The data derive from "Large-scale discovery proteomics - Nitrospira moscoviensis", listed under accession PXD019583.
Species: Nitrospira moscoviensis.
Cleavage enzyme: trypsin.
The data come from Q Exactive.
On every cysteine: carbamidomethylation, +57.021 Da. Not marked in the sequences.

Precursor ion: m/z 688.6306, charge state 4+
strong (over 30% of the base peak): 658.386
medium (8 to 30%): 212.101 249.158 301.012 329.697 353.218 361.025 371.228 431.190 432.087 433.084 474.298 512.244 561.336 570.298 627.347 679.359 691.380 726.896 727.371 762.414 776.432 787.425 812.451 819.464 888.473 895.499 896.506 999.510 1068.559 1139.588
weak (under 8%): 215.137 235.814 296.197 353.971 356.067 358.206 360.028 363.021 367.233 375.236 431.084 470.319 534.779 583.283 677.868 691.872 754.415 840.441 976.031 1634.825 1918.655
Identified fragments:
ion	m/z
int. PN	212.101
int. TL	215.137
y6++	329.697
b4-H2O	353.218
y3-NH3	358.206
b4	371.228
y3	375.236
y4	474.298
y5	561.336
y6	658.386
y14-H2O++	762.414
b15++	776.432
y7	787.425
y8	888.473
y9-NH3	999.510
Suggested sequence: AVVTLPNVAHHAILDALQTEPSVSLR 90%
Modified residues: none
Chemical formula: C122H203N35O37
Monoisotopic mass: 2750.5079 Da
Matched intensity: 46%
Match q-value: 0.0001
Protein match: Putative 2-octaprenyl-3-methyl-6-methoxy-1, 4-benzoquinol hydroxylase (NITMOv2_2393, A0A0K2GCY0)
Position in protein: 101-126